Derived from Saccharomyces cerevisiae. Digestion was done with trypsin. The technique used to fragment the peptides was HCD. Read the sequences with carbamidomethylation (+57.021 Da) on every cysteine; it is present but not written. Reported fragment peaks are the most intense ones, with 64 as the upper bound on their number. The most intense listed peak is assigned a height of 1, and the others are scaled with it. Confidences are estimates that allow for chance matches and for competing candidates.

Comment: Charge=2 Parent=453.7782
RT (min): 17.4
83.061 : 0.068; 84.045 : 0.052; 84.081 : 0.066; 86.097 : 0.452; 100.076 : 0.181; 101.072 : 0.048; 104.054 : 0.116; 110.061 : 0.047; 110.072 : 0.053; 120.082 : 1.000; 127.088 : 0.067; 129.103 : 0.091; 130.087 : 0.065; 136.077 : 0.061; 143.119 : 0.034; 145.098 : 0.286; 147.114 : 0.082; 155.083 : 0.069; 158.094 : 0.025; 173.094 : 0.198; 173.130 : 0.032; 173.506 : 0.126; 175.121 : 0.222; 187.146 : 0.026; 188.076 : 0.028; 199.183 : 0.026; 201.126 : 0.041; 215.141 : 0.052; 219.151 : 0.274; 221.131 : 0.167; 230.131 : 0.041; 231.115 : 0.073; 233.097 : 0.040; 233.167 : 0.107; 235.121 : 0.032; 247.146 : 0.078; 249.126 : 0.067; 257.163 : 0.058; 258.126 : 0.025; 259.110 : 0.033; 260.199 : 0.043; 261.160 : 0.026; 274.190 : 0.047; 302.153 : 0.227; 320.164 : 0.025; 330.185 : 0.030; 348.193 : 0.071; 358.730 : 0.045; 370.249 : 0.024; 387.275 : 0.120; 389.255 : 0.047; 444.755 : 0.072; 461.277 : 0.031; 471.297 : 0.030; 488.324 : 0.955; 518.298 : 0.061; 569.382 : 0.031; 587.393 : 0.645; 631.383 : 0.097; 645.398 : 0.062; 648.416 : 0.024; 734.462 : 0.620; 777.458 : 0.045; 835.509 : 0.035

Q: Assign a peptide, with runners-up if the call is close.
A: {"ATFVTLVR": "99%"}

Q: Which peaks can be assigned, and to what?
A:
| m/z | ion |
|---|---|
| 86.097 | imm. L/I |
| 120.082 | imm. F |
| 145.098 | a2 |
| 155.083 | b2-H2O |
| 158.094 | y1-NH3 |
| 173.094 | b2 |
| 173.130 | int. VT-CO |
| 175.121 | y1 |
| 187.146 | int. TL-CO |
| 201.126 | int. VT |
| 215.141 | int. TL |
| 219.151 | int. FV-CO |
| 221.131 | int. TF-CO |
| 231.115 | int. TF-H2O |
| 247.146 | int. FV |
| 249.126 | int. TF |
| 257.163 | y2-NH3 |
| 274.190 | y2 |
| 302.153 | b3-H2O |
| 320.164 | b3 |
| 330.185 | int. TFV-H2O |
| 348.193 | int. TFV |
| 358.730 | y6-H2O++ |
| 370.249 | y3-NH3 |
| 387.275 | y3 |
| 461.277 | int. FVTL |
| 471.297 | y4-NH3 |
| 488.324 | y4 |
| 569.382 | y5-H2O |
| 587.393 | y5 |
| 734.462 | y6 |
| 835.509 | y7 |